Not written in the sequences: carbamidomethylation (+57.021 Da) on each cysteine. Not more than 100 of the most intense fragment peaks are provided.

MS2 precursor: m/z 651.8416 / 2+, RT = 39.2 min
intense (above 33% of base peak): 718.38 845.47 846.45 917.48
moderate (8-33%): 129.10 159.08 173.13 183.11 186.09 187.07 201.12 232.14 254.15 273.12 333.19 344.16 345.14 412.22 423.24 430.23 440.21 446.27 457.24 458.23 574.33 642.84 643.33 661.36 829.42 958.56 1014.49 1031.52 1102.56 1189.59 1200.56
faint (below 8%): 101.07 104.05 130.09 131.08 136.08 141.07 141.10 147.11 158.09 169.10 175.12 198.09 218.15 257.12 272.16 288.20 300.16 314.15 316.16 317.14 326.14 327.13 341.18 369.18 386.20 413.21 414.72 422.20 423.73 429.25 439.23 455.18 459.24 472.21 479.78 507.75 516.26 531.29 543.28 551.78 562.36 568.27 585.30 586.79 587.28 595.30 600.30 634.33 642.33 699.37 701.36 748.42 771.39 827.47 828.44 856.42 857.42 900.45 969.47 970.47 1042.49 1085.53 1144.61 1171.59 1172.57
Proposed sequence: ISANAQGSQITGR, confident
Molecular formula: C52H91N19O20
Monoisotopic mass: 1301.6688 Da
Mass error: -0.1 ppm
Neutral mass: 1301.669 Da
Stretches of unproven order: none
Fragment annotation:
y7 718.38
y8 846.45
y9 917.48
y10 1031.52
y3 333.19
y11 1102.56
b2 201.12
y12 1189.59
internal SANA 344.16
b3-H2O 254.15
b2-H2O 183.11
y6 661.36
p-NH3++ 643.33
y2 232.14
b5-NH3 440.21
internal AN 186.09
a2 173.13
y8-NH3 829.42
y4 446.27
internal SAN 273.12
b5 457.24
internal SA 159.08
internal SQIT 430.23
y10-NH3 1014.49
p-H2O++ 642.84
y5 574.33
y1 175.12
b4 386.20
internal ANA 257.12
y11-NH3 1085.53
y12-NH3 1172.57
y1-NH3 158.09
y12-NH3++ 586.79
b4-NH3 369.18
b6-NH3 568.27
internal SA-CO 131.08
imm Q 101.07
y4-NH3 429.25
y9-NH3 900.45
internal NAQ 314.15
b3 272.16
b6 585.30
y11++ 551.78
internal SA-H2O 141.07
y3-NH3 316.16
y12++ 595.30
y10-NH3++ 507.75
y11-NH3++ 543.28
y9++ 459.24
b9 857.42
y7-NH3 701.36
y8-H2O++ 414.72
b5-H2O 439.23
y12-H2O 1171.59
y10++ 516.26

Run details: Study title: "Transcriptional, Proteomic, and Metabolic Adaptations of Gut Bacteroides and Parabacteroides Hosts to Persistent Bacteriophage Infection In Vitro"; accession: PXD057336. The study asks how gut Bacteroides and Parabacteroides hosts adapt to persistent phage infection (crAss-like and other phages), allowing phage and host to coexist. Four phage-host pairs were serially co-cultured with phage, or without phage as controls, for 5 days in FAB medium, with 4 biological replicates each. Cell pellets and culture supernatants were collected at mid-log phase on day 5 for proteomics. Protease used: trypsin. The mass spectrometer used was Orbitrap Exploris 480, with HCD as the fragmentation method.